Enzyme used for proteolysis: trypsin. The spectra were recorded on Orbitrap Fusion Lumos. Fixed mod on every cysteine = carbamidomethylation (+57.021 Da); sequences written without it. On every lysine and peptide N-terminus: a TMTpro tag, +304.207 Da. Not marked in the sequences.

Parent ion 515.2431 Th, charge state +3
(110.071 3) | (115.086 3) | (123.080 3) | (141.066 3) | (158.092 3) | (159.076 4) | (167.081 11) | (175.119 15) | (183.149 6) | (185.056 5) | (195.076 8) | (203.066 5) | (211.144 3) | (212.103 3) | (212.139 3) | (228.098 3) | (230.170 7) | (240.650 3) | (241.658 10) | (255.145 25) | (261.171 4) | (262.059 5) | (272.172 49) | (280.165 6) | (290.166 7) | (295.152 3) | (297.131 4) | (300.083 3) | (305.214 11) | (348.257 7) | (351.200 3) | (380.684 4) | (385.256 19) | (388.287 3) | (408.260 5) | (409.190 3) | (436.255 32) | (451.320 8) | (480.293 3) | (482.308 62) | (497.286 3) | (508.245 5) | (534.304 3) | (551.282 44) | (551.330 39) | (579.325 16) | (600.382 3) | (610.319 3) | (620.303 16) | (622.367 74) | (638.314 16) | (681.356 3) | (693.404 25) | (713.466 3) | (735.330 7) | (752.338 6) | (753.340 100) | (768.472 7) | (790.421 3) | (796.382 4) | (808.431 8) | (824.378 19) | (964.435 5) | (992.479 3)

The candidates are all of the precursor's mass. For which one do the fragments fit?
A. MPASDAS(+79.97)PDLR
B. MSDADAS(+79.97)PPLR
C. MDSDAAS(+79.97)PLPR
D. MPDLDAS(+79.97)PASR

C. Series b and y, matched ions: 2 for A, 7 for B, 10 for C and 2 for D.

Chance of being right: 99%
Annotation: y1-NH3 (158.092), y1 (175.119), int. PL-CO (183.149), int. DS-H2O (185.056), int. DS (203.066), int. PL (211.144), y4++ (241.658), y2-NH3 (255.145), y2 (272.172), whole tag (305.214), y3 (385.256), a1 (408.260), b1 (436.255), y4 (482.308), b2 (551.282), y5-H3PO4 (551.330), a3 (610.319), b3-H2O (620.303), y6-H3PO4 (622.367), b3 (638.314), y7-H3PO4 (693.404), b4-H2O (735.330), b4 (753.340), a5 (796.382), y8-H3PO4 (808.431), b5 (824.378), b7-H3PO4 (964.435)